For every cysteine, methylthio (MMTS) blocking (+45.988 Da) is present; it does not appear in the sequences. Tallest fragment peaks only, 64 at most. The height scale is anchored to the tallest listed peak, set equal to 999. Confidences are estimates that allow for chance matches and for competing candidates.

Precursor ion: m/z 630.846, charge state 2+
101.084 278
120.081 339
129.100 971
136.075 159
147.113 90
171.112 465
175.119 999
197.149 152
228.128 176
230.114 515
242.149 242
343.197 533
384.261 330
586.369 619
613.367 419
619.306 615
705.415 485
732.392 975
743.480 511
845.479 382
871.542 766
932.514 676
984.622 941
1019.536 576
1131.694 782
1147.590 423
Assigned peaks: 175.12 y1+; 619.31 y5+; 732.39 y6+; 845.48 y7+; 932.51 y8+; 1019.54 y9+; 1147.59 y11+; 171.11 b2+; 242.15 b3+
Candidates, best first:
1. LGASSLLSDIER, probability 99%
Formula: C53H93N15O20
Matched intensity: 40%
Bond coverage: 8 of 11
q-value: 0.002

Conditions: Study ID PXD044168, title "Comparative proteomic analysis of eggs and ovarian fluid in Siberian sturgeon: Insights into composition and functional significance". The sample originates from Acipenser baerii. The digestion used trypsin. Data were collected on Orbitrap Exploris 480.